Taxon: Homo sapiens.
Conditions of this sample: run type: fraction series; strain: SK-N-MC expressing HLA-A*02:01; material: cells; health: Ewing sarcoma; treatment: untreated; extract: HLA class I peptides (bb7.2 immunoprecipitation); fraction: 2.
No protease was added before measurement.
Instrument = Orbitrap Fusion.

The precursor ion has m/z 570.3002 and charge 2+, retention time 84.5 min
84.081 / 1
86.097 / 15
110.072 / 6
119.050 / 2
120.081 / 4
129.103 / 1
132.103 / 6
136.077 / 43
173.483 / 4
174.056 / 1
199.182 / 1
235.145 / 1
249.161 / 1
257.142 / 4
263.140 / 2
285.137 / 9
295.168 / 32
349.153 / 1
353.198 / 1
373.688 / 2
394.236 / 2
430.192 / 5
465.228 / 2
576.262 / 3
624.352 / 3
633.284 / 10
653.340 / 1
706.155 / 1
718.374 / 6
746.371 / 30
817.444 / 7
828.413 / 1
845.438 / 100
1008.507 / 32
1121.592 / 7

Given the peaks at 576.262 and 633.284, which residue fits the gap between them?
The residue matching the gap of 57.022 is glycine (G), residue mass 57.021.

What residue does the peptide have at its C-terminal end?
L/I = leucine or isoleucine.

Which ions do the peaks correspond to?
y1 132.103, y2 295.168, y3 394.236, b2 285.137, b4 576.262, b5 633.284, b6 746.371, b6(2+) 373.688, b7 845.438, b8 1008.507, b3-H2O 430.192, b7-NH3 828.413, a2 257.142, a6 718.374, a7 817.444, VY-CO internal 235.145, VY internal 263.140, YQG internal 349.153, imm(L/I) 86.097, imm(H) 110.072, imm(F) 120.081, imm(Y) 136.077

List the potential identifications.
HFYQGLVYL
How sure: very high

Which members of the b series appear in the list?
b2, b4, b5, b6, b7 and b8.